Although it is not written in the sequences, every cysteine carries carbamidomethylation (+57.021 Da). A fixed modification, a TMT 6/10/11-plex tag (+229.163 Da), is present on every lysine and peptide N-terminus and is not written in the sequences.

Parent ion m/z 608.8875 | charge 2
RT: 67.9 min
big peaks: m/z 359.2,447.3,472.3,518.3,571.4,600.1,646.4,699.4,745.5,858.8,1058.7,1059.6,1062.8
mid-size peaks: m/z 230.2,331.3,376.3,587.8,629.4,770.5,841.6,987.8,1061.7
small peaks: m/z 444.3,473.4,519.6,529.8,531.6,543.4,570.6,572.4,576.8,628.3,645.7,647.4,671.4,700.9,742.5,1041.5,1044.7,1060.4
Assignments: 571.4 = b3+; 646.4 = y4+; 472.3 = b2+; 858.8 = y6+; 745.5 = y5+; 518.3 = y3+; 359.2 = b1+; 699.4 = b4+; 600.1 = precursor-H2O++; 447.3 = y2+; 770.5 = b5+; 376.3 = y1+; 841.6 = b6+; 629.4 = y4-NH3+; 331.3 = a1+; 444.3 = a2+; 543.4 = a3+; 572.4 = b3+ isotope; 647.4 = y4+ isotope; 671.4 = a4+; 742.5 = a5+; 473.4 = b2+ isotope
Likeliest peptide: ELVQAAK (confident)
Modifications: only the fixed ones
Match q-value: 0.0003
Species: Paratrimastix pyriformis
Neutral mass: 1215.760 Da
Residues the ladder does not order: none

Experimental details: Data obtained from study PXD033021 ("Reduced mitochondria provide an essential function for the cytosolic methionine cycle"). In terms of species, the sample is from Paratrimastix pyriformis. Sample conditions: material: cells; tmt channels: differential centrifugation subcellular fractions (LOPIT). Digest: trypsin. Instrument and fragmentation method: Orbitrap Fusion, CID. Fragment tolerance: 0.5 m/z.